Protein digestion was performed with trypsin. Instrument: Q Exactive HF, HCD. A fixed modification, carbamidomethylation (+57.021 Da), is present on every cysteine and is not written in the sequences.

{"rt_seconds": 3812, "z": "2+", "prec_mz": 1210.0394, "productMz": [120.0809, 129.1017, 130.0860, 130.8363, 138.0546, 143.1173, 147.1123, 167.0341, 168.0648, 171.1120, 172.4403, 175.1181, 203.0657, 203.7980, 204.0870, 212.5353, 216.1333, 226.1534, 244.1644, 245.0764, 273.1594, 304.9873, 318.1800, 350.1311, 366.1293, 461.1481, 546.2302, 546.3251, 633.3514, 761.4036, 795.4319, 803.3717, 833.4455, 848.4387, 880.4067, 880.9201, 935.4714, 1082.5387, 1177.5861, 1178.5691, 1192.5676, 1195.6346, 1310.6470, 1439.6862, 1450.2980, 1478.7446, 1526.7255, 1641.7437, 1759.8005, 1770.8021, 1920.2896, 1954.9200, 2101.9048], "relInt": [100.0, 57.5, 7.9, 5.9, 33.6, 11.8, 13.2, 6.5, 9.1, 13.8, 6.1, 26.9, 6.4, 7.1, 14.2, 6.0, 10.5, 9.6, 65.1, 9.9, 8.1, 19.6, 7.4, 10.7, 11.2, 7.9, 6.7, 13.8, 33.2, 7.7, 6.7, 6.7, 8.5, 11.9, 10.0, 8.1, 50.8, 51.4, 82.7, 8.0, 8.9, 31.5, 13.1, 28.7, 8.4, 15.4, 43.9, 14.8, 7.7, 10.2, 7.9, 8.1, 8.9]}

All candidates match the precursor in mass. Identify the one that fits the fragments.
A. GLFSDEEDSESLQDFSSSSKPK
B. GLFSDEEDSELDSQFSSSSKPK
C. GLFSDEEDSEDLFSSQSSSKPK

Option C.

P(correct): 99%
Fragment assignments: 147.1123: y1, 244.1644: y2, 546.3251: y5, 633.3514: y6, 761.4036: y7, 848.4387: y8, 935.4714: y9, 1082.5387: y10, 1195.6346: y11, 1310.6470: y12, 1439.6862: y13, 1526.7255: y14, 1641.7437: y15, 1770.8021: y16, 2101.9048: y19, 171.1120: b2, 318.1800: b3, 129.1017: y1-H2O, 130.0860: y1-NH3, 226.1534: y2-H2O, 143.1173: a2, 203.0657: int. SD, 216.1333: int. SK, 245.0764: int. DE, 350.1311: int. FSD, 461.1481: int. SDEE, 120.0809: imm F